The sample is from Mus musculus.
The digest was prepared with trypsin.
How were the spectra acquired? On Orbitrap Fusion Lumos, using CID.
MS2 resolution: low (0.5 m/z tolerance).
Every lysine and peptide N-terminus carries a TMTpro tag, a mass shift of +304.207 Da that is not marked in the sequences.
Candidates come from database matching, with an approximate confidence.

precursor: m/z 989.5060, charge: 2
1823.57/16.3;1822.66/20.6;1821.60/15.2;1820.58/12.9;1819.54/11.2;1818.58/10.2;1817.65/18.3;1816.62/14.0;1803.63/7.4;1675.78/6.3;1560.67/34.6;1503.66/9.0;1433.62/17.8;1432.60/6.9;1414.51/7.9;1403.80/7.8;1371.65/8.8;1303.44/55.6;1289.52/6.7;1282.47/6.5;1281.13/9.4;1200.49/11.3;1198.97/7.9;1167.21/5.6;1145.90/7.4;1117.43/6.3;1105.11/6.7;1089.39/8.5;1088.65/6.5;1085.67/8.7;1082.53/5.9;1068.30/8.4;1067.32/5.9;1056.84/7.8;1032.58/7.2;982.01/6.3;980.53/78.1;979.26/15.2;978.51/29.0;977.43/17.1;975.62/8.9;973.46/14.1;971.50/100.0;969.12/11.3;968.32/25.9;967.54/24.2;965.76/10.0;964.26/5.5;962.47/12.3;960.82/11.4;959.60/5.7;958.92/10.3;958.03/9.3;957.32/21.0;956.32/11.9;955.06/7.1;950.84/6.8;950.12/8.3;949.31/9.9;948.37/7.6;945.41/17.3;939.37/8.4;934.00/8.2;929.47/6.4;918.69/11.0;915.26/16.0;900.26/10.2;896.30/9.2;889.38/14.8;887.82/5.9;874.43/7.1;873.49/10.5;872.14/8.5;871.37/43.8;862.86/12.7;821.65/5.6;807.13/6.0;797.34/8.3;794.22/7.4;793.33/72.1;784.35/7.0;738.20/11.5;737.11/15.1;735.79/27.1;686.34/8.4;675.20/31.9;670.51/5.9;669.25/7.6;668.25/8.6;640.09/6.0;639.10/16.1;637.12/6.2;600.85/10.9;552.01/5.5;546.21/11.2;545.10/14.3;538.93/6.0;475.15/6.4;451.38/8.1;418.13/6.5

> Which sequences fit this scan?
1. LGAEPTSETQDELQR 0.99

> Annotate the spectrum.
* 418.13 = b1
* 475.15 = b2
* 545.10 = y4
* 675.20 = b4
* 873.49 = b6
* 874.43 = b6 13C
* 889.38 = y7
* 980.53 = parent-H2O(2+)
* 1089.39 = b8
* 1303.44 = y11
* 1414.51 = y12-H2O
* 1432.60 = y12
* 1433.62 = b11
* 1503.66 = y13
* 1560.67 = y14
* 1675.78 = b13
* 1803.63 = b14